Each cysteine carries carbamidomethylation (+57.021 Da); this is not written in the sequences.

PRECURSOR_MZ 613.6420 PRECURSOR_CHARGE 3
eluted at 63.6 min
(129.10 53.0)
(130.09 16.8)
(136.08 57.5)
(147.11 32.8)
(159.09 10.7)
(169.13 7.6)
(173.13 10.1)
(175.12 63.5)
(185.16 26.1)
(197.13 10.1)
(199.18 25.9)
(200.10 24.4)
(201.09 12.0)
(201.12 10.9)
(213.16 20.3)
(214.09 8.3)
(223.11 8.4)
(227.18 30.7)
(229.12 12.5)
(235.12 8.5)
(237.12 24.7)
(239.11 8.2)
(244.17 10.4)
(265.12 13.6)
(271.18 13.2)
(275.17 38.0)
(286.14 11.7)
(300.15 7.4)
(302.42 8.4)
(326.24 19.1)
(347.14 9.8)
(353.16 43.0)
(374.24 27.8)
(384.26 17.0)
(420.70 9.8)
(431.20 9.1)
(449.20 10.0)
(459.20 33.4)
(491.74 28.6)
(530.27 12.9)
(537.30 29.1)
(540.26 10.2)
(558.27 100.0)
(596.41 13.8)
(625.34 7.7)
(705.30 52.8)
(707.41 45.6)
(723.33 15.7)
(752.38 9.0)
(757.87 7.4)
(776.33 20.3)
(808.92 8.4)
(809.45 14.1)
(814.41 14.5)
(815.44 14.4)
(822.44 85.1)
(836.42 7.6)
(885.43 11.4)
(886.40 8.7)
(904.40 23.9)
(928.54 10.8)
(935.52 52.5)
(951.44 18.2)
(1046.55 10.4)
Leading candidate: HTGYVM(ox)AQIDGLYVGAK, 99%
Modified residues: oxidation on M6
Formula: C82H127N21O25S
Monoisotopic mass: 1837.9033 Da
Precursor error: +0.5 ppm
Bonds covered: 12 of 16
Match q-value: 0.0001
From protein: Phospholipase B-like 1 (PLBD1, Q6P4A8)
Residues: 161-177
Neutral mass: 1837.904 Da
Order not fixed by the main ion series: H1-T2, G3-Y4, G11-L12, G15-A16
Peak identities: 147.11 (y1), 275.17 (y3), 374.24 (y4), 537.30 (y5), 707.41 (y7), 822.44 (y8), 935.52 (y9), 239.11 (b2), 459.20 (b4), 558.27 (b5), 705.30 (b6), 353.16 (b6++), 776.33 (b7), 904.40 (b8), 129.10 (y1-H2O), 130.09 (y1-NH3), 201.12 (y2-NH3), 1046.55 (y10-NH3), 540.26 (b5-H2O), 431.20 (a4), 530.27 (a5), 200.10 (internal AQ), 229.12 (internal ID), 286.14 (internal IDG), 347.14 (internal M(ox)AQ), 449.20 (internal DGLY), 136.08 (Y immonium)

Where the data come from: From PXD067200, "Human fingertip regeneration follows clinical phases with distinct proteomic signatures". Sample species: Homo sapiens. Experimental condition: material: wound fluid; clinical group: fingertip amputation wound; treatment: silicone finger cap. Proteins were subjected to digestion with trypsin. For these measurements the instrument was Q Exactive HF.